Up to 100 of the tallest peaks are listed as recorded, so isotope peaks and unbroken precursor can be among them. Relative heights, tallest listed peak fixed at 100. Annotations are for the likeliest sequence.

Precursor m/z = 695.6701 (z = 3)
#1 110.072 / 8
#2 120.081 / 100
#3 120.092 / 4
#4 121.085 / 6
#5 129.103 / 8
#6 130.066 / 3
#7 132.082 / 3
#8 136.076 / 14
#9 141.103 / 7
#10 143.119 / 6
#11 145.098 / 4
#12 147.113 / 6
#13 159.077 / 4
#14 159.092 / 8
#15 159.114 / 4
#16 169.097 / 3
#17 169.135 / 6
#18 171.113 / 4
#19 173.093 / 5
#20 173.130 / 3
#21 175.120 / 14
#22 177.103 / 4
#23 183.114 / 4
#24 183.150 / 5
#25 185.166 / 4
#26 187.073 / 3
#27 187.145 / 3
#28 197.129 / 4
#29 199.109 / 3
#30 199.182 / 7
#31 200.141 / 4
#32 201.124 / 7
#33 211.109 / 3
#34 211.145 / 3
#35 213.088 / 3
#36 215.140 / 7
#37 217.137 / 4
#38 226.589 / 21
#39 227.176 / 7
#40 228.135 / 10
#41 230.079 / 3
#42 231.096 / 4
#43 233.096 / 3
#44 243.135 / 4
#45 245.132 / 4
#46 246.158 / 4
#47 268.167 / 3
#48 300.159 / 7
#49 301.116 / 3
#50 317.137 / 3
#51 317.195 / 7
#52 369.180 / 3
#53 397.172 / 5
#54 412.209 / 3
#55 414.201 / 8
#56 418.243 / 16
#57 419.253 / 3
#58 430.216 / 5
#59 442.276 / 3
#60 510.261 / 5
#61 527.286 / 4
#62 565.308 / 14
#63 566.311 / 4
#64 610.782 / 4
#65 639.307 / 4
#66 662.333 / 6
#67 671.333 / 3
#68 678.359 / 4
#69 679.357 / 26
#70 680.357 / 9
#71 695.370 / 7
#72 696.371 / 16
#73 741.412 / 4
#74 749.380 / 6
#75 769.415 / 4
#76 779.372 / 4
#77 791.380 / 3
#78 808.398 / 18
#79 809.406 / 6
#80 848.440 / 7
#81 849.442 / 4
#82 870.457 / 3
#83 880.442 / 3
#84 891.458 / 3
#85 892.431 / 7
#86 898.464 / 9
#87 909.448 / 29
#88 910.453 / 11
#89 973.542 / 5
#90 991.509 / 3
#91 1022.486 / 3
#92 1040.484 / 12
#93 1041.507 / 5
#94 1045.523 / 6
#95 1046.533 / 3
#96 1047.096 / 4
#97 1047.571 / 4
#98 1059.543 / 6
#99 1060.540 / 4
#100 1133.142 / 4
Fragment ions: 175.120 y1, 246.158 y2, 317.195 y3, 418.243 y4, 565.308 y5, 679.357 y6, 808.398 y7, 909.448 y8, 1040.484 y9, 228.135 b2, 414.201 b4, 527.286 b5, 769.415 b7, 898.464 b8, 1045.523 b9, 662.333 y6-NH3, 791.380 y7-NH3, 1022.486 y9-H2O, 211.109 b2-NH3, 397.172 b4-NH3, 510.261 b5-NH3, 880.442 b8-H2O, 200.141 a2, 870.457 a8, 145.098 int(TA-CO), 159.077 int(GE-CO), 173.093 int(TA), 187.073 int(GE), 199.182 int(LL-CO), 215.140 int(EL-CO), 227.176 int(LL), 233.096 int(MT), 243.135 int(EL), 300.159 int(GEL), 301.116 int(NGE), 120.081 immonium F, 121.085 immonium F+i, 566.311 y5+i, 680.357 y6+i, 809.406 y7+i, 910.453 y8+i, 1046.533 b9+i
Likeliest peptide: LNGELLEEFMTENFTAAR (firm)
Chemical formula: C91H141N23O31S
Calculated mass: 2083.9885 Da
Cleavages seen: 14 of 17
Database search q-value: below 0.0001
Precursor neutral mass: 2083.988 Da
Stretches of unproven order: L1-N2, G3-E4, L6-E7

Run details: Derived from Arabidopsis thaliana. Recorded for this sample: strain: Col-0; genotype: wild type; treatment: 15N metabolic labelling. Digest: trypsin. Tandem mass spectra were obtained on Orbitrap Exploris 240 by means of HCD fragmentation.